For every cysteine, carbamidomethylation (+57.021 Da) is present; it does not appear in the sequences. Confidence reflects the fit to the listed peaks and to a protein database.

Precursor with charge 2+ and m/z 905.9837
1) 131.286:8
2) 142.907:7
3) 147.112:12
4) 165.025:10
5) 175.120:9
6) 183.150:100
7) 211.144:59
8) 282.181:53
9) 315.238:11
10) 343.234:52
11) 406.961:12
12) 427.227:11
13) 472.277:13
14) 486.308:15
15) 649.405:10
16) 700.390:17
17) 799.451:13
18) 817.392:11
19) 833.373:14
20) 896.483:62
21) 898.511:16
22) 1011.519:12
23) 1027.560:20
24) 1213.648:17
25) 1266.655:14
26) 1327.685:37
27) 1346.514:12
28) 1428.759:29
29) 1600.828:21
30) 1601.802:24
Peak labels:
147.112: y1
183.150: a2
211.144: b2
282.181: b3
343.234: y3
472.277: y4
700.390: y6
799.451: y7
898.511: y8
1027.560: y9
1213.648: y10
1327.685: y11
1428.759: y12
1600.828: y14
Best match: PIATTNWEVVEVEPVK
Probability correct: 0.99
Mods: none; Formula: C83H131N19O26; Calculated mass: 1809.9513 Da; Intensity explained: 65%; Bond coverage: 12 of 15; Protein's organism: Trichoplusia ni

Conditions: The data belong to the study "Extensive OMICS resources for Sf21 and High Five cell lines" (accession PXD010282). Organisms in this study: Spodoptera frugiperda and Trichoplusia ni. Conditions of this sample: strain: High Five; material: cells; extract: tryptic peptides, high pH reversed-phase prefractionated; method: MaxQuant Andromeda peak list, HCD FTMS. The sample was digested using trypsin. Processing: isotope clusters collapsed and converted to charge 1; other peaks left as measured.